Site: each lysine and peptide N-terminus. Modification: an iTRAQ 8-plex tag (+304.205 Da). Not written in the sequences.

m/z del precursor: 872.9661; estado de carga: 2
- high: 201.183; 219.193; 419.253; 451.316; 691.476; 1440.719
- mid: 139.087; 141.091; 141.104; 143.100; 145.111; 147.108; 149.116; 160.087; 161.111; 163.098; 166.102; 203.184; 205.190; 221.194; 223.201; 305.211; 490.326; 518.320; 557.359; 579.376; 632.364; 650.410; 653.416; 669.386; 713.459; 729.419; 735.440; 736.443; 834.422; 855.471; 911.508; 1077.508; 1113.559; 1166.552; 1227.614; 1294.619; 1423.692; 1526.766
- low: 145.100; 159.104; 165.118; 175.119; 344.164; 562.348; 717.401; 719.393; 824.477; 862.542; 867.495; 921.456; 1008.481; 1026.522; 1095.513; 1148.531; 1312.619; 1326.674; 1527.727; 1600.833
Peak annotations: {"419.253": "b_1", "451.316": "y_1", "518.320": "b_2", "834.422": "b_5", "632.364": "b_3", "911.508": "y_6", "305.211": "whole tag", "490.326": "a_2", "1227.614": "y_9", "1294.619": "b_10", "1113.559": "y_8", "1077.508": "b_8-18", "579.376": "y_2", "650.410": "y_3", "1166.552": "b_9", "1326.674": "y_10", "921.456": "b_6", "1095.513": "b_8", "719.393": "b_4", "562.348": "y_2-17", "1026.522": "y_7", "824.477": "y_5", "1008.481": "b_7", "1148.531": "b_9-18"}
Best candidate: NVNSDSSSAQK
Assignment confidence: 0.99
Modified residues: only the fixed ones
Formula: C57[13C]14H121N21[15N]2O27
Calculated mass: 1743.9213 Da
Share of listed intensity explained: 36%
Cleavages seen: 10 of 10
Taxon: Acanthochromis polyacanthus
Measured neutral mass: 1743.918 Da
Stretches of unproven order: none

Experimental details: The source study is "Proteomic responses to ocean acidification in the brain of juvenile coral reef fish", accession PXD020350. The specimen is from Acanthochromis polyacanthus. Sample conditions: material: whole brain; time: juvenile, 5 weeks old; extract: protein, tryptic peptides, SCX fractionated; mixed channels: control and elevated CO2 (short-term, long-term, inter-generational) for sensitive and tolerant parental phenotypes. Enzymatic digestion was performed using trypsin. These spectra were measured on Q Exactive HF.